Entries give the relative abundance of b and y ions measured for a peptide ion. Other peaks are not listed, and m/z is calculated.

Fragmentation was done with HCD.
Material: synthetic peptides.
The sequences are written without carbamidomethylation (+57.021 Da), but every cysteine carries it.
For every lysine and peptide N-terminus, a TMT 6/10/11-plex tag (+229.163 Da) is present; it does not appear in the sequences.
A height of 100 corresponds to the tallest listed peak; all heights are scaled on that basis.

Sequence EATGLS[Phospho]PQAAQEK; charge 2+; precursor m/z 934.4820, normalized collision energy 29
[359.21, 32] [b1]
[376.28, 42] [y1]
[430.25, 27] [b2]
[505.32, 21] [y2]
[531.30, 26] [b3]
[588.32, 24] [b4]
[633.38, 21] [y3]
[701.40, 23] [b5]
[704.41, 22] [y4]
[775.45, 20] [y5]
[903.51, 6] [y6]
[1000.56, 100] [y7]
[1167.56, 4] [y8]
[1492.69, 4] [b12]

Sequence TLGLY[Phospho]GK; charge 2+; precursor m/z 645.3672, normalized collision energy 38
[331.22, 100] [b1]
[376.28, 22] [y1]
[395.21, 3] [y4²⁺]
[423.72, 5] [y5²⁺]
[433.30, 35] [y2]
[444.30, 67] [b2]
[480.26, 5] [y6²⁺]
[501.32, 37] [b3]
[614.41, 24] [b4]
[676.33, 41] [y3]
[789.41, 18] [y4]
[846.43, 75] [y5]
[857.44, 13] [b5]
[914.46, 5] [b6]
[959.52, 35] [y6]

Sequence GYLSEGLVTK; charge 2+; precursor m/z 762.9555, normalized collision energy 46
[287.19, 100] [b1]
[376.28, 32] [y1]
[450.26, 90] [b2]
[477.32, 28] [y2]
[563.34, 42] [b3]
[576.39, 12] [y3]
[650.37, 28] [b4]
[689.48, 3] [y4]
[746.50, 6] [y5]
[779.41, 26] [b5]
[836.44, 48] [b6]
[875.54, 2] [y6]
[949.52, 10] [b7]
[962.57, 1] [y7]
[1048.59, 2] [b8]

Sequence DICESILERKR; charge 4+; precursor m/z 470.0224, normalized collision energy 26
[175.12, 11] [y1]
[230.16, 33] [y3³⁺]
[266.69, 1] [y2²⁺]
[310.87, 5] [y5³⁺]
[344.74, 5] [y3²⁺]
[345.20, 12] [b1]
[348.57, 8] [y6³⁺]
[377.58, 100] [y7³⁺]
[409.26, 17] [y4²⁺]
[420.59, 7] [y8³⁺]
[458.28, 50] [b2]
[465.81, 54] [y5²⁺]
[473.94, 8] [y9³⁺]
[511.63, 15] [y10³⁺]
[522.35, 42] [y6²⁺]
[565.86, 77] [y7²⁺]
[568.32, 26] [b10³⁺]
[618.31, 25] [b3]
[630.39, 40] [y8²⁺]
[673.35, 1] [b9²⁺]
[710.40, 4] [y9²⁺]
[747.35, 40] [b4]
[766.94, 1] [y10²⁺]
[834.39, 16] [b5]
[947.47, 3] [b6]
[1189.60, 6] [b8]

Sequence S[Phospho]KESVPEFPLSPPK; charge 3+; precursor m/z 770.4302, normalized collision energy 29
[285.69, 29] [y3²⁺]
[329.21, 4] [y4²⁺]
[376.28, 40] [y1]
[397.17, 3] [b1]
[434.28, 19] [y6²⁺]
[442.24, 10] [b3²⁺]
[473.33, 27] [y2]
[507.81, 12] [y7²⁺]
[535.29, 26] [b5²⁺]
[570.38, 100] [y3]
[620.86, 10] [y9²⁺]
[648.34, 35] [b7²⁺]
[657.41, 44] [y4]
[721.87, 70] [b8²⁺]
[826.94, 13] [b10²⁺]
[867.55, 50] [y6]
[1014.62, 4] [y7]
[1069.57, 10] [b5]
[1240.71, 16] [y9]
[1442.73, 5] [b8]

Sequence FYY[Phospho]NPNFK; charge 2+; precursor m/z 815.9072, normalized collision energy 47
[376.28, 35] [y1]
[377.24, 100] [b1]
[523.34, 18] [y2]
[540.30, 42] [b2]
[637.39, 6] [y3]
[734.44, 16] [y4]
[783.33, 7] [b3]
[848.48, 2] [y5]
[897.37, 8] [b4]

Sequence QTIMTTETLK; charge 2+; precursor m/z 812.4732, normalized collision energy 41
[358.23, 100] [b1]
[376.28, 79] [y1]
[459.28, 92] [b2]
[461.28, 2] [y6²⁺]
[489.36, 21] [y2]
[572.36, 55] [b3]
[590.41, 20] [y3]
[703.40, 34] [b4]
[719.45, 8] [y4]
[804.45, 15] [b5]
[820.50, 8] [y5]
[905.50, 7] [b6]
[921.55, 10] [y6]
[1034.54, 9] [b7]
[1052.59, 9] [y7]
[1135.59, 3] [b8]
[1165.67, 2] [y8]
[1266.72, 2] [y9]

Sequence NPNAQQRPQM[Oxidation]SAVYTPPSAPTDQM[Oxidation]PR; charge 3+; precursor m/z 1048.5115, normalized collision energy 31
[344.21, 70] [b1]
[519.79, 20] [b7²⁺]
[547.27, 50] [y4]
[606.79, 60] [y11²⁺]
[784.89, 10] [b12²⁺]
[834.43, 30] [b13²⁺]
[860.39, 10] [y7]
[915.96, 30] [b14²⁺]
[966.48, 100] [b15²⁺]
[1115.52, 20] [y10]
[1212.57, 70] [y11]
[1299.13, 20] [b22²⁺]

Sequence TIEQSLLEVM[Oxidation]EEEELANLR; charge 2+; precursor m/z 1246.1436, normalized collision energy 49
[175.12, 48] [y1]
[288.20, 13] [y2]
[331.22, 100] [b1]
[402.25, 6] [y3]
[444.30, 40] [b2]
[473.28, 9] [y4]
[573.34, 60] [b3]
[586.37, 18] [y5]
[701.40, 42] [b4]
[715.41, 10] [y6]
[788.44, 50] [b5]
[844.45, 10] [y7]
[901.52, 24] [b6]
[973.49, 4] [y8]
[1014.60, 13] [b7]
[1102.54, 4] [y9]
[1143.65, 8] [b8]

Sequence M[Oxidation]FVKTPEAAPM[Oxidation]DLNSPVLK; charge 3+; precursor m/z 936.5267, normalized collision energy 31
[343.24, 8] [y4²⁺]
[376.28, 50] [y1]
[377.21, 8] [b1]
[489.36, 31] [y2]
[490.80, 4] [b4²⁺]
[524.27, 4] [b2]
[541.33, 15] [b5²⁺]
[588.43, 8] [y3]
[623.34, 8] [b3]
[654.38, 27] [b7²⁺]
[679.88, 50] [y10²⁺]
[685.48, 100] [y4]
[689.89, 38] [b8²⁺]
[715.40, 8] [y11²⁺]
[725.41, 92] [b9²⁺]
[772.51, 46] [y5]
[847.46, 4] [b11²⁺]
[863.97, 4] [y14²⁺]
[886.56, 50] [y6]
[904.97, 35] [b12²⁺]
[961.51, 12] [b13²⁺]
[980.60, 4] [b4]
[999.64, 31] [y7]
[1018.53, 12] [b14²⁺]
[1062.05, 12] [b15²⁺]
[1081.65, 12] [b5]
[1114.67, 15] [y8]
[1216.19, 4] [y18²⁺]
[1358.76, 27] [y10]
[1378.78, 8] [b8]
[1429.79, 4] [y11]
[1449.82, 23] [b9]

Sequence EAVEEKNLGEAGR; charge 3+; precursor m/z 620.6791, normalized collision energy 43
[175.12, 96] [y1]
[232.14, 16] [y2]
[303.18, 100] [y3]
[359.21, 89] [b1]
[430.25, 83] [b2]
[432.22, 7] [y4]
[489.24, 35] [y5]
[529.32, 56] [b3]
[537.32, 25] [y8²⁺]
[572.83, 29] [b6²⁺]
[601.84, 17] [y9²⁺]
[602.33, 31] [y6]
[629.86, 59] [b7²⁺]
[658.36, 43] [b4]
[666.36, 11] [y10²⁺]
[686.40, 10] [b8²⁺]
[714.91, 24] [b9²⁺]
[715.89, 11] [y11²⁺]
[716.37, 20] [y7]
[751.41, 21] [y12²⁺]
[779.43, 19] [b10²⁺]
[787.40, 25] [b5]
[814.95, 5] [b11²⁺]
[843.46, 21] [b12²⁺]
[1202.67, 3] [y9]
[1331.71, 5] [y10]

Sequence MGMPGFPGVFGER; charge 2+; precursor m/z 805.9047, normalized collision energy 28
[175.12, 33] [y1]
[549.27, 100] [b3]
[850.42, 33] [b6]
[1062.54, 67] [y10]